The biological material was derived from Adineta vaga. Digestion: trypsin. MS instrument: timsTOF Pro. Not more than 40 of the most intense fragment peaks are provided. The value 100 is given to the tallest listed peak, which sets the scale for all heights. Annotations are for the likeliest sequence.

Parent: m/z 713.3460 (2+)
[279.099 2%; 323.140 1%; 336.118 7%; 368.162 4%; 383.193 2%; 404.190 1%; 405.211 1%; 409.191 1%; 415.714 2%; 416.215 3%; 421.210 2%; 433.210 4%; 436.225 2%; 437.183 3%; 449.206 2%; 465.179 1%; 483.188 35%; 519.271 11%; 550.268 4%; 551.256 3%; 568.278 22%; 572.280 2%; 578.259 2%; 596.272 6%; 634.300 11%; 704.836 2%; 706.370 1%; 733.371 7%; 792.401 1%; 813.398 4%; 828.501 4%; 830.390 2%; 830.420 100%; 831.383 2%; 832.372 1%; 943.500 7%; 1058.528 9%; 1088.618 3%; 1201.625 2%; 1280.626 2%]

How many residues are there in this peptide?
A total of 12 residues.

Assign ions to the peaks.
519.271  y4
634.300  y5 +D
733.371  y6 +V
830.420  y7 +P
415.714  y7(2+)
943.500  y8 +I
1058.528  y9 +D
368.162  b3 +YGF
483.188  b4 +D
596.272  b5 +I
792.401  b7 +PV
813.398  y7-NH3
465.179  b4-H2O
578.259  b5-H2O
568.278  a5
704.836  precursor-NH3(2+)
383.193  internal PVDA
433.210  internal GFDI

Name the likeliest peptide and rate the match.
YGFDIPVDAIC(+57.02)R
Confidence: 0.99

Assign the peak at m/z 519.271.
m/z 519.271 is labelled y4, which refers to the last 4 residues (AICR), charge 1+.

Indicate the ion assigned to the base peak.
m/z 830.420: y7, the last 7 residues (PVDAICR), charge 1+.